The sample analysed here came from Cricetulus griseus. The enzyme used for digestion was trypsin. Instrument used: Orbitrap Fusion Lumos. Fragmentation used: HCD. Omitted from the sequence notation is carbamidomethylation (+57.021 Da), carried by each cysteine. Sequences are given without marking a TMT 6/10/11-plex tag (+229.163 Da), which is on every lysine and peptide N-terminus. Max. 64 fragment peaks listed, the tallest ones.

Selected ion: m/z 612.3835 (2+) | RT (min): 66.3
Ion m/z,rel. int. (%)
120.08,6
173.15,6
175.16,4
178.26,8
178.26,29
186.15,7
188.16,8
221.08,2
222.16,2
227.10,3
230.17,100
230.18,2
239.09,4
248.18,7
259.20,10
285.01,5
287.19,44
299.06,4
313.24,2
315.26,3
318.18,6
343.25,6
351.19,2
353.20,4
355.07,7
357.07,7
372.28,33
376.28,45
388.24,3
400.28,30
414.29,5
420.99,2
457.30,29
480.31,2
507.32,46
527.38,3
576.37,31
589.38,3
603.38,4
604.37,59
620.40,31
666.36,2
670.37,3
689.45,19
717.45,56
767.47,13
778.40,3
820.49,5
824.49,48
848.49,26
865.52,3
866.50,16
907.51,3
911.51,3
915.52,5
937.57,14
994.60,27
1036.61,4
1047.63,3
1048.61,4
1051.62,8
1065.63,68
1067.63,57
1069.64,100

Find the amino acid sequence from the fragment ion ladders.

Precursor neutral mass is 1222.752 Da (m/z 612.3835, charge state 2+).

The y ions, taken from the C-terminus, build up from water plus a proton (19.018):
y1 376.28: +357.26 = K(+229.16)
y2 507.32: +131.04 = M
y3 620.40: +113.08 = L/I
y4 767.47: +147.07 = F
y5 824.49: +57.02 = G
y6 937.57: +113.08 = L/I
Interval from the last y ion to the full peptide (MH+): 286.19 = G with the terminal +229.16

Here is the b series, read from the N-terminus and starting from a proton (1.007):
b1 287.19: +286.18 = G with the terminal +229.16
b2 400.28: +113.09 = L/I
b3 457.30: +57.02 = G
b4 604.37: +147.07 = F
b5 717.45: +113.08 = L/I
b6 848.49: +131.04 = M
Interval from the last b ion to the full peptide (MH+ less H2O): 357.26 = K(+229.16)

The sequence assigned to this spectrum is GIGFLMK, and its computed mass is 1222.751 Da. Note that the steps do not separate L from I.

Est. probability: 99%
Peak assignments: 120.08 = imm. F, 230.17 = cleaved tag, 259.20 = a1, 287.19 = b1, 318.18 = int IGF, 372.28 = a2, 376.28 = y1, 400.28 = b2, 457.30 = b3, 507.32 = y2, 576.37 = a4, 603.38 = precursor-H2O^2, 604.37 = b4, 620.40 = y3, 689.45 = a5, 717.45 = b5, 767.47 = y4, 820.49 = a6, 824.49 = y5, 848.49 = b6, 937.57 = y6